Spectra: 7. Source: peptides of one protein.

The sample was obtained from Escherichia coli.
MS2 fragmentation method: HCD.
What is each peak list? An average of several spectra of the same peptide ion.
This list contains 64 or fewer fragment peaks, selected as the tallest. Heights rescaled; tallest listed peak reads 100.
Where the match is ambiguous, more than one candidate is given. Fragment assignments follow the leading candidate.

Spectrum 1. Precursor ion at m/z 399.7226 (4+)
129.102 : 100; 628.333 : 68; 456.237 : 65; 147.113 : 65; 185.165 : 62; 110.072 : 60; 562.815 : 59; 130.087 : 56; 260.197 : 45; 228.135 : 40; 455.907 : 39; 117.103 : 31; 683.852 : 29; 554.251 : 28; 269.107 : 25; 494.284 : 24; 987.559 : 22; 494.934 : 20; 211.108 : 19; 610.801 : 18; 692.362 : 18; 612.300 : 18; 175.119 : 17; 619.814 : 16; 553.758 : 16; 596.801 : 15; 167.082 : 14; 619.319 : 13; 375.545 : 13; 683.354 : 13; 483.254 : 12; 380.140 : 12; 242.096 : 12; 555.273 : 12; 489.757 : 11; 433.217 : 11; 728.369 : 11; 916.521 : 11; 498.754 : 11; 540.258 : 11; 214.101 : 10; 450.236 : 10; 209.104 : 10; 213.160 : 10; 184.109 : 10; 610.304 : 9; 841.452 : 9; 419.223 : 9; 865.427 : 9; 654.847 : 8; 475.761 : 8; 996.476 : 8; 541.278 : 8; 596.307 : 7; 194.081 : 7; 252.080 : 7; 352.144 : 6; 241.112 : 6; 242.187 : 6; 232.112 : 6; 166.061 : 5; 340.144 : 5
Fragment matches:
* 110.07 = immonium H
* 129.10 = y1-H2O
* 130.09 = y1-NH3
* 147.11 = y1
* 185.17 = a2
* 209.10 = HA internal
* 213.16 = b2
* 228.14 = VQ internal
* 241.11 = MH-CO internal
* 242.19 = y2-H2O
* 260.20 = y2
* 269.11 = MH internal
* 340.14 = MHA internal
* 375.55 = y9+++
* 419.22 = y10+++
* 494.28 = y8++
* 494.93 = y12+++
* 562.82 = y9++
* 619.81 = y10-NH3++
* 628.33 = y10++
* 683.35 = y11-H2O++
* 683.85 = y11-NH3++
* 692.36 = y11++
* 916.52 = y7
* 987.56 = y8
Best hit: IVQMHANKREEIK
Match probability: 0.99

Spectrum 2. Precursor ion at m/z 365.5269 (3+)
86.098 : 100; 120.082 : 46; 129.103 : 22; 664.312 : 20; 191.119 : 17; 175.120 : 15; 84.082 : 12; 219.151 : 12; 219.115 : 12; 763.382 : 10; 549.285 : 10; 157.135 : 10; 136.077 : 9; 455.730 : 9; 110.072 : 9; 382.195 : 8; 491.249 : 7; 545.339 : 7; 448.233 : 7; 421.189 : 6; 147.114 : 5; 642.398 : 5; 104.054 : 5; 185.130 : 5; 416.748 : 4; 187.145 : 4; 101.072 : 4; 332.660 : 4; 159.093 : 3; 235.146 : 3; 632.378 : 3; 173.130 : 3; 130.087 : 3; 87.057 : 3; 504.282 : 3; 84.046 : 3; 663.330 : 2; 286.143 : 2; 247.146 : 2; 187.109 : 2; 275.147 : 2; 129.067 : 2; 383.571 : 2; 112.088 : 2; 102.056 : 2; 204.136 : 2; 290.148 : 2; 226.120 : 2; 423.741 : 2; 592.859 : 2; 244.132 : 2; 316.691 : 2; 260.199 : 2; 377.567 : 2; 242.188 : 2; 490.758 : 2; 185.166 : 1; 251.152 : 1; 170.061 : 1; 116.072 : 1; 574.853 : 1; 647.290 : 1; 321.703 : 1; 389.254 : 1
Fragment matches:
* 84.08 = immonium K-NH3
* 86.10 = immonium L/I
* 104.05 = immonium M
* 112.09 = immonium R-NH3
* 120.08 = immonium F
* 157.14 = a2
* 175.12 = y1
* 185.13 = b2
* 191.12 = AF-CO internal
* 219.12 = AF internal
* 219.15 = FV-CO internal
* 244.13 = N[Deamidated]K internal
* 247.15 = FV internal
* 275.15 = y4++
* 290.15 = y2
* 332.66 = y5++
* 382.20 = y6++
* 421.19 = y3
* 455.73 = y7++
* 491.25 = y8++
* 549.29 = y4
* 647.29 = y5-NH3
* 664.31 = y5
* 763.38 = y6
Best hit: IAFVN[Deamidated]KMDR
Match probability: 0.99

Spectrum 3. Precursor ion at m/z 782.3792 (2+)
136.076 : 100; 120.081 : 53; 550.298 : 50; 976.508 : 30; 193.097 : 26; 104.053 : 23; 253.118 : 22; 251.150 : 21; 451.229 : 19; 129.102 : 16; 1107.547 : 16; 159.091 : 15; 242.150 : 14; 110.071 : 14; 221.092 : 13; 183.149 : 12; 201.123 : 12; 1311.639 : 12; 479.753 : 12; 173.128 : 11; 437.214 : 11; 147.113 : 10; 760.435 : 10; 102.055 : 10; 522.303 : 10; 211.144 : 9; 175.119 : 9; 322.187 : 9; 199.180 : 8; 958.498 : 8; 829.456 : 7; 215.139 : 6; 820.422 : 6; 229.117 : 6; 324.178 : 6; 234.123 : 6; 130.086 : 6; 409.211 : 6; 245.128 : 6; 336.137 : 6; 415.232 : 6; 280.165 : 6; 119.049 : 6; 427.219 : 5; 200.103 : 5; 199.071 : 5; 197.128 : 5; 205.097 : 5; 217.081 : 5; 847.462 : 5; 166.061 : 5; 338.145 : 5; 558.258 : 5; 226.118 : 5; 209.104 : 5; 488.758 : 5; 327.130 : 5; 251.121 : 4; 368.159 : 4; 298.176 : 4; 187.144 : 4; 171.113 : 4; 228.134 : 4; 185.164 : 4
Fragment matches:
* 102.06 = immonium E
* 104.05 = immonium M
* 110.07 = immonium H
* 120.08 = immonium F
* 136.08 = immonium Y
* 173.13 = LS-CO internal
* 183.15 = PL-CO internal
* 193.10 = GY-CO internal
* 197.13 = VP internal
* 199.07 = SE-H2O internal
* 201.12 = LS internal
* 205.10 = FG internal
* 209.10 = HA internal
* 211.14 = PL internal
* 217.08 = SE internal
* 221.09 = GY internal
* 229.12 = EV internal
* 251.15 = b2
* 253.12 = y2
* 280.17 = PLS-H2O internal
* 298.18 = PLS internal
* 322.19 = b3
* 336.14 = MFG internal
* 338.15 = HAE internal
* 368.16 = FGY internal
* 415.23 = b8-H2O++
* 427.22 = PLSE internal
* 437.21 = HAEV internal
* 451.23 = b4
* 479.75 = b9-H2O++
* 488.76 = b9++
* 522.30 = a5
* 550.30 = b5
* 558.26 = PLSEM internal
* 760.44 = b7
* 829.46 = b8-H2O
* 847.46 = b8
* 958.50 = b9-H2O
* 976.51 = b9
* 1107.55 = b10
* 1311.64 = b12
Best hit: IHAEVPLSEMFGYA
Match probability: 0.99

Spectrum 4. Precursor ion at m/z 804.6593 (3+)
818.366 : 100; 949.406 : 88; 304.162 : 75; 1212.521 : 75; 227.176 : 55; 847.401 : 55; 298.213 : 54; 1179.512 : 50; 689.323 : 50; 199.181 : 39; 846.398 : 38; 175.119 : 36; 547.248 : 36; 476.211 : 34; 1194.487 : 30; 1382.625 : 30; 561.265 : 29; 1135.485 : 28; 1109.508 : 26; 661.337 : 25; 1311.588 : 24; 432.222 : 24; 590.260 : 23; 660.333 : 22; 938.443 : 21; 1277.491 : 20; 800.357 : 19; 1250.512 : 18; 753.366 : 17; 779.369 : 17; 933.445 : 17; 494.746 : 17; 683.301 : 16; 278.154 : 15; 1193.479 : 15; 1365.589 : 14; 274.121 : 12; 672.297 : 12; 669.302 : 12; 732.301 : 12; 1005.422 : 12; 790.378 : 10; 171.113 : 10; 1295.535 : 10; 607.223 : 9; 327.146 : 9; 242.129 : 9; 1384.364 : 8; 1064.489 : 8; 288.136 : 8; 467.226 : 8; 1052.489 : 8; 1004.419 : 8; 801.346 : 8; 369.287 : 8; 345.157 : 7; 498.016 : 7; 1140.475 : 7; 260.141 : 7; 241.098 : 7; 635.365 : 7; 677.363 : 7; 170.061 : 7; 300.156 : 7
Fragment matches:
* 171.11 = b2
* 175.12 = y1
* 300.16 = b3
* 304.16 = y2
* 432.22 = y3
* 467.23 = b10-H3PO4++
* 561.27 = y4
* 590.26 = b12-H3PO4++
* 672.30 = y5-NH3
* 683.30 = b13-H3PO4++
* 689.32 = y5
* 779.37 = b8
* 800.36 = y6-H2O
* 801.35 = y6-NH3
* 818.37 = y6
* 933.45 = b10-H3PO4
* 949.41 = y7
* 1064.49 = b11-H3PO4
* 1135.49 = y8
* 1179.51 = b12-H3PO4
* 1250.51 = y9
* 1277.49 = b12
* 1365.59 = b13-H3PO4
Best hit: IGEVHDGAAT[Phospho]MDWMEQEQER
Match probability: 0.99

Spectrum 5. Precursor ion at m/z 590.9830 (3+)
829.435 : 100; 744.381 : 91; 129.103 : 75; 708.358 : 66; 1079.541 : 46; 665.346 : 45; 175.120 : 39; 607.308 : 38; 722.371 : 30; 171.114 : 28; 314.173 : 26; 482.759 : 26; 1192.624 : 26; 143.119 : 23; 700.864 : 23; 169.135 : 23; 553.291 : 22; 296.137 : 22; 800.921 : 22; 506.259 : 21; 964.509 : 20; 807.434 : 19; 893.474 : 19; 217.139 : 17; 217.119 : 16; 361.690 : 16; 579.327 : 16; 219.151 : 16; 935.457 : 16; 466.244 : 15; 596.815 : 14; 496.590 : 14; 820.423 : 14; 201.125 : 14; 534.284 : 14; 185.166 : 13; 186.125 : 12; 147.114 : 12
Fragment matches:
* 143.12 = a2
* 171.11 = b2
* 175.12 = y1
* 186.13 = GK internal
* 201.13 = IS internal
* 296.14 = SAH internal
* 482.76 = y9++
* 496.59 = y14+++
* 506.26 = y4
* 534.28 = y15+++
* 553.29 = y16+++
* 579.33 = b6
* 596.82 = y11++
* 607.31 = y5
* 665.35 = y12++
* 700.86 = y13++
* 708.36 = y6
* 744.38 = y14++
* 800.92 = y15++
* 807.43 = b8
* 820.42 = y16-H2O++
* 829.44 = y16++
* 893.47 = y8
* 964.51 = y9
* 1079.54 = y10
* 1192.62 = y11
Best hit: IGISAHIDAGKTTTTER
Match probability: 0.99

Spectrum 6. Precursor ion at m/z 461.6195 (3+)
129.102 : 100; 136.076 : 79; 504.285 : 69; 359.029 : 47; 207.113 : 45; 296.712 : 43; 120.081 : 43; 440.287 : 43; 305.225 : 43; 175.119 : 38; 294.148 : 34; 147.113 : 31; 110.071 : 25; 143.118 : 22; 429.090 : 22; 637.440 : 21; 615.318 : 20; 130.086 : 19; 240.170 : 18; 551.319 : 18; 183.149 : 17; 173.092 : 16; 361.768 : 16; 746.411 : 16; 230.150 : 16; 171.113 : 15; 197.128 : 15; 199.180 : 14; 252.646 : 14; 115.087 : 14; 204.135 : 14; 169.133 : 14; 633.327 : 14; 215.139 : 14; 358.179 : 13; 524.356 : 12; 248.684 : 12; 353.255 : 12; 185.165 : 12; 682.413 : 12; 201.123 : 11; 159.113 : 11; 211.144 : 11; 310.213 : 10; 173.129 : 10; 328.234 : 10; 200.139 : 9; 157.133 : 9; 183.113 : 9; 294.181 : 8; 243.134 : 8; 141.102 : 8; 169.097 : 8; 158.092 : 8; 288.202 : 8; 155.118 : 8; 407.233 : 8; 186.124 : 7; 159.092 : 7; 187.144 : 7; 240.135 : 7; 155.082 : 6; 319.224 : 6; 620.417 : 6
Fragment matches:
* 129.10 = y1-H2O
* 130.09 = y1-NH3
* 147.11 = y1
* 183.11 = b2-NH3
* 200.14 = b2
* 230.15 = y2-CH4SO
* 252.65 = y4++
* 294.15 = y2
* 310.21 = PVL internal
* 319.22 = b6++
* 328.23 = b3
* 358.18 = PIM[Oxidation] internal
* 407.23 = y3
* 440.29 = b8++
* 504.29 = y4
* 524.36 = b5
* 615.32 = y5-H2O
* 620.42 = b6-NH3
* 633.33 = y5
* 637.44 = b6
* 682.41 = y6-CH4SO
* 746.41 = y6
Best hit: KAKPVLLEPIM[Oxidation]K
Match probability: 0.99

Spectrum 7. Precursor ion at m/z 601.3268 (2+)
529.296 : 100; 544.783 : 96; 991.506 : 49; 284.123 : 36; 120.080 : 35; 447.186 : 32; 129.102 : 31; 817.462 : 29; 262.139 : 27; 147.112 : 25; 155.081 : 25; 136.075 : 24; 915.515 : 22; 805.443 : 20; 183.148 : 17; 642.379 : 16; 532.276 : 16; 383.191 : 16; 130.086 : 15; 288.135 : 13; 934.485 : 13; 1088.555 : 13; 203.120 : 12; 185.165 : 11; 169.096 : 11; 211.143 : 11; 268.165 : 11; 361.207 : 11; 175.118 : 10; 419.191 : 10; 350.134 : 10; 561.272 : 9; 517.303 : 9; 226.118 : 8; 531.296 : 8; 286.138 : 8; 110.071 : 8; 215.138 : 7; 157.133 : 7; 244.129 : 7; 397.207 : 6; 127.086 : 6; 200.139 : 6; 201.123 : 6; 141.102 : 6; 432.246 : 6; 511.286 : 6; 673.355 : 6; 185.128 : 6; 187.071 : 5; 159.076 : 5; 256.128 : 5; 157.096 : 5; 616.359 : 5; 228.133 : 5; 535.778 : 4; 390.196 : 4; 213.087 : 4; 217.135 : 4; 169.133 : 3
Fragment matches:
* 127.09 = PG-CO internal
* 129.10 = y1-H2O
* 130.09 = y1-NH3
* 136.08 = immonium Y
* 141.10 = PA-CO internal
* 147.11 = y1
* 155.08 = PG internal
* 159.08 = GE-CO internal
* 169.10 = PA internal
* 183.15 = a2
* 187.07 = GE internal
* 211.14 = b2
* 244.13 = y2-H2O
* 262.14 = y2
* 268.17 = b3
* 284.12 = PGE internal
* 286.14 = AVD internal
* 350.13 = GEY internal
* 361.21 = y3
* 383.19 = PAVD internal
* 397.21 = b4
* 432.25 = y4
* 447.19 = PGEY internal
* 511.29 = y5-H2O
* 529.30 = y5
* 535.78 = y10-H2O++
* 544.78 = y10++
* 642.38 = y6
* 673.36 = b6
* 805.44 = y7
* 934.49 = y8
* 991.51 = y9
* 1088.56 = y10
Best hit: IPGEYIPAVDK
Match probability: 0.99

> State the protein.
Elongation factor G (fusA, P0A6M8).

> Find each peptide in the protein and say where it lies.
IGISAHIDAGKTTTTER (13-29), IGEVHDGAATMDWMEQEQER (40-59), IAFVNKMDR (138-146), IVQMHANKREEIK (363-375), IPGEYIPAVDK (545-555), KAKPVLLEPIMK (607-618), IHAEVPLSEMFGYA (654-667).

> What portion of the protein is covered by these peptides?
The peptides cover 96 of the 704 residues, i.e. 14%.